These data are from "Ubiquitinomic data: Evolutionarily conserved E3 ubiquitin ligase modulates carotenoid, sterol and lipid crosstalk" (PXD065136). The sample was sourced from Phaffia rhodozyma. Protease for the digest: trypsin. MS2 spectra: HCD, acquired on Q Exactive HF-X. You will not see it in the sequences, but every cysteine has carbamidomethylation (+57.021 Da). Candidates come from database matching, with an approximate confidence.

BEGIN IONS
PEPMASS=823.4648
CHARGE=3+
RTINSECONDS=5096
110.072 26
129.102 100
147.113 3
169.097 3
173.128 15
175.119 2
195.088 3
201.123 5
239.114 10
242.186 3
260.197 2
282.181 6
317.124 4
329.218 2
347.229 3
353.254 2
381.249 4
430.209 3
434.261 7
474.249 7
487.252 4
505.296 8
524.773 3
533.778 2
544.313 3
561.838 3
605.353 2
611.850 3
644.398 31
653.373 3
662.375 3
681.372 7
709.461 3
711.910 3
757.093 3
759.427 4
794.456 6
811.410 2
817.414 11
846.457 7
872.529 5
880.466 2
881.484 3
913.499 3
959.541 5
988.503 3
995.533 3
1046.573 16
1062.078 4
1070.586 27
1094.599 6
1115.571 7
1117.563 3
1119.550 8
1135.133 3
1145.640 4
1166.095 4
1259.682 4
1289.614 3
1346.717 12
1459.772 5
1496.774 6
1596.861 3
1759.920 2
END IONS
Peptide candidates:
* SLKPALVYHLSNVSLSDPISSLK (confident)
Mods: none
Molecular formula: C112H186N28O34
Mass error: +1.6 ppm
Share of listed intensity explained: 75%
Bonds covered: 18 of 22
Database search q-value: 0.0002
Taxon: Phaffia rhodozyma
Neutral mass: 2467.373 Da
Annotated peaks: {"y(1)-18": 129.102, "y(6)": 644.398, "y(20)^2": 1070.586, "immonium H": 110.072, "y(10)": 1046.573, "a(2)": 173.128, "y(13)": 1346.717, "b(9)^2": 505.296, "y(8)": 846.457, "y(4)": 434.261, "int(PALVYH)": 681.372, "y(22)^3": 794.456, "int(PAL)": 282.181, "b(8)": 872.529, "b(2)": 201.123, "y(9)": 959.541, "y(20)-17^2": 1062.078, "y(12)": 1259.682, "int(PALV)": 381.249, "y(11)": 1145.640, "y(7)": 759.427, "b(13)^2": 711.910, "b(12)-18^2": 653.373, "y(2)-18": 242.186, "int(PALVY)": 544.313, "y(15)": 1596.861, "b(12)^2": 662.375, "int(PA)": 169.097, "y(3)": 347.229, "b(10)^2": 561.838, "y(1)": 147.113, "b(7)": 709.461, "b(11)^2": 605.353, "y(2)": 260.197, "y(16)^2": 880.466, "b(3)": 329.218, "y(16)": 1759.920}